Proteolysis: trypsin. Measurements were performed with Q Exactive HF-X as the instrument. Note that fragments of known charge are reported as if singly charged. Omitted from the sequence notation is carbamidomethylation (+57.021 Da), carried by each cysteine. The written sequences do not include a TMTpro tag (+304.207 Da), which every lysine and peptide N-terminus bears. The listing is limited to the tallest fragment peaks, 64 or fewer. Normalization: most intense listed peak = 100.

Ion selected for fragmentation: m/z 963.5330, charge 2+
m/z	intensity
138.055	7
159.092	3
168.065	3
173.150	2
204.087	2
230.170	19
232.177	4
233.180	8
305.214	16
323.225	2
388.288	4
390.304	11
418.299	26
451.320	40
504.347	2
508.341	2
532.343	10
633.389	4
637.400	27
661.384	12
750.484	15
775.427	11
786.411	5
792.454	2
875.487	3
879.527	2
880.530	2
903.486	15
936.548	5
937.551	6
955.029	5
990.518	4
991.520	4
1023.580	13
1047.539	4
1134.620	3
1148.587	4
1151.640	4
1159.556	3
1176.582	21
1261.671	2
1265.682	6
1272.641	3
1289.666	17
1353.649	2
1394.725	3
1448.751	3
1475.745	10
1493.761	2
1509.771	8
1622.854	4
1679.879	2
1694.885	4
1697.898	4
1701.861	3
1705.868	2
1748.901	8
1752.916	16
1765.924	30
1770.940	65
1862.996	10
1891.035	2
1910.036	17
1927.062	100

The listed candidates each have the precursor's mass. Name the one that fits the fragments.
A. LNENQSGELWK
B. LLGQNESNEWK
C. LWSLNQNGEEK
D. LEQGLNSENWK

LNENQSGELWK (A).

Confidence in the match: 99%
Matched peaks: 159.092 = immonium W, 305.214 = intact tag, 390.304 = a1, 418.299 = b1, 451.320 = y1, 504.347 = a2, 532.343 = b2, 633.389 = a3, 637.400 = y2, 661.384 = b3, 750.484 = y3, 775.427 = b4, 875.487 = a5, 879.527 = y4, 903.486 = b5, 936.548 = y5, 990.518 = b6, 991.520 = b6+i, 1023.580 = y6, 1047.539 = b7, 1134.620 = y7-NH3, 1148.587 = a8, 1151.640 = y7, 1159.556 = b8-NH3, 1176.582 = b8, 1261.671 = a9, 1265.682 = y8, 1272.641 = b9-NH3, 1289.666 = b9, 1394.725 = y9, 1475.745 = b10